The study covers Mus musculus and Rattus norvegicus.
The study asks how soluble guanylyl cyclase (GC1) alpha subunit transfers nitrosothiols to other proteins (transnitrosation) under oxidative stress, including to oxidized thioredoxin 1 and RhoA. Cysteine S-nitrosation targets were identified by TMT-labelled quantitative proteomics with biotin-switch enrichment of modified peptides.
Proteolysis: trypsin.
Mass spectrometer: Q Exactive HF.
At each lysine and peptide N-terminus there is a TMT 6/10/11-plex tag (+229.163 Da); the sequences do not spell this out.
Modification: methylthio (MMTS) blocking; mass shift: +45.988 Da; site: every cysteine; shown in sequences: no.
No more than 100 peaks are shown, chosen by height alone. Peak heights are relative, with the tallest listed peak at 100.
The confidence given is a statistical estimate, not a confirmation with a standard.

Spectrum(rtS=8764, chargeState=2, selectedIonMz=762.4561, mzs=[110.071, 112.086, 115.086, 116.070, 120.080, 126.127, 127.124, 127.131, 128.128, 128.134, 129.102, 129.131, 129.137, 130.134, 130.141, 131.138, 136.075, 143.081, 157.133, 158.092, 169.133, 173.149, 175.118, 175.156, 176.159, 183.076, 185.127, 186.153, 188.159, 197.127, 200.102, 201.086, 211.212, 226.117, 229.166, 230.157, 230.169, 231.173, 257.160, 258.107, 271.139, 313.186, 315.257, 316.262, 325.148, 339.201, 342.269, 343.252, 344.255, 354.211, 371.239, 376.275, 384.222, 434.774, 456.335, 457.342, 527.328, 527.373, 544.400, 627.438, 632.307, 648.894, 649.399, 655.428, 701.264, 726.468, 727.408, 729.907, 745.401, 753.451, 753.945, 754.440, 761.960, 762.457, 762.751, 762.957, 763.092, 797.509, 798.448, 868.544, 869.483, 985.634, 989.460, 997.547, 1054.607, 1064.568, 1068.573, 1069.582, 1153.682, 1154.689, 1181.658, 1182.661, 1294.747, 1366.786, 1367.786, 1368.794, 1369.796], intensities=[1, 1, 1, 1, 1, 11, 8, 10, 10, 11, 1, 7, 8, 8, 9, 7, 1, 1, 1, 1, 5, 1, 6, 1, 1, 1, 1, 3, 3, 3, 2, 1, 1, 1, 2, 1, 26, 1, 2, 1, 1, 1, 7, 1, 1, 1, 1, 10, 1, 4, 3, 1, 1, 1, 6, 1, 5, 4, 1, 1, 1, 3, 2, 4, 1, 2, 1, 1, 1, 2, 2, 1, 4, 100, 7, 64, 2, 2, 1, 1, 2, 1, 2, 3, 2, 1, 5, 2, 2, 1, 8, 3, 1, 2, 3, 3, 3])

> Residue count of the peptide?
Residues: 13.

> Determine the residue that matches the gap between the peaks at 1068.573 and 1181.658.
The gap amounts to 113.085; the matching residue is leucine or isoleucine (L/I) at residue mass 113.084.

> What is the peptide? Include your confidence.
ILAQAAAEGVPVR
Assignment confidence: 0.99

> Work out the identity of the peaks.
112.086 = Imm-R-NH3, 115.086 = AA-CO internal, 126.127 = reporter, 127.124 = reporter, 127.131 = reporter, 128.128 = reporter, 128.134 = reporter, 129.131 = reporter, 129.137 = reporter, 130.134 = reporter, 130.141 = reporter, 131.138 = reporter, 143.081 = AA internal, 157.133 = LA-CO internal, 158.092 = y(1)-NH3, 169.133 = VP-CO internal, 175.118 = y(1), 183.076 = AE-H2O internal, 185.127 = LA internal, 197.127 = VP internal, 200.102 = AQ internal, 201.086 = AE internal, 230.169 = cleaved tag, 231.173 = cleaved tag 13C, 257.160 = y(2)-NH3, 258.107 = AEG internal, 271.139 = AQA internal, 313.186 = LAQ internal, 315.257 = a(1), 316.262 = a(1) 13C, 343.252 = b(1), 344.255 = b(1) 13C, 354.211 = y(3)-NH3, 371.239 = y(3), 384.222 = LAQA internal, 456.335 = b(2), 457.342 = b(2) 13C, 527.328 = y(5), 527.373 = b(3), 627.438 = a(4), 655.428 = b(4), 726.468 = b(5), 727.408 = y(7), 753.451 = parent-H2O++, 753.945 = parent-NH3++, 754.440 = parent-NH3++ 13C, 762.457 = parent++, 762.957 = parent++ 13C, 797.509 = b(6), 798.448 = y(8), 868.544 = b(7), 869.483 = y(9), 997.547 = y(10), 1054.607 = b(9), 1068.573 = y(11), 1069.582 = y(11) 13C, 1153.682 = b(10), 1154.689 = b(10) 13C, 1181.658 = y(12), 1182.661 = y(12) 13C

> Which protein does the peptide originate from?
Protein YIF1B (Yif1b, Q9CX30, Mus musculus), residues 268 to 280 (other genes whose proteins hold it: 1).

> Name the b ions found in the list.
b1, b2, b3, b4, b5, b6, b7, b9 and b10.